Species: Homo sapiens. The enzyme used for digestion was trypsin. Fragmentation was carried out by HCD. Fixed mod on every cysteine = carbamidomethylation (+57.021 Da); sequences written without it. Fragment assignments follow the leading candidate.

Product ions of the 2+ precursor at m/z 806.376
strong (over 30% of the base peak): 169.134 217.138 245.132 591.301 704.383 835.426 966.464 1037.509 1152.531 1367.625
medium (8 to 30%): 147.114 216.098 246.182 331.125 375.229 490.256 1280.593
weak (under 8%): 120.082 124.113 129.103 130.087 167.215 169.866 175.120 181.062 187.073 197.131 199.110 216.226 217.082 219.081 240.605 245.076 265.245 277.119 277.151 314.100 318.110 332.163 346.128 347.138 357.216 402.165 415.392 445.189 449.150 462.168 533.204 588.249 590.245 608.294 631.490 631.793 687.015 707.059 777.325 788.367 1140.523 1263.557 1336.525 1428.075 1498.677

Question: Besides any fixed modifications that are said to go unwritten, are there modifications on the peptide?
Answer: None.

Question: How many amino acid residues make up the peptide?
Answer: 14 residues.

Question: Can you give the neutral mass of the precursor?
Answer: M = (m/z − 1.00728) × 2 = 1610.737 Da.

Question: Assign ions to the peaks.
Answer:
  147.114 y1 +K
  246.182 y2 +V
  375.229 y3 +E
  490.256 y4 +D
  591.301 y5 +T
  704.383 y6 +I
  835.426 y7 +M
  966.464 y8 +M
  1037.509 y9 +A
  1152.531 y10 +D
  1280.593 y11 +Q
  1367.625 y12 +S
  1498.677 y13 +M
  245.132 b2 +IM
  332.163 b3 +S
  777.325 b7
  129.103 y1-H2O
  130.087 y1-NH3
  357.216 y3-H2O
  1263.557 y11-NH3
  631.793 y11-H2O^2
  217.138 a2
  187.073 int DA
  216.098 int SQ
  217.082 int TD
  219.081 int MS
  245.076 int DE
  318.110 int DAM
  331.125 int SQD
  346.128 int TDE
  347.138 int MSQ
  402.165 int SQDA
  462.168 int MSQD

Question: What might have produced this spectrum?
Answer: IMSQDAMMITDEVK (0.99)

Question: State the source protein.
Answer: Coiled-coil domain-containing protein 183 (CCDC183, Q5T5S1), residues 209 to 222.

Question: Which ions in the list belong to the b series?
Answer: b2, b3 and b7.

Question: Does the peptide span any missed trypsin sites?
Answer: None present.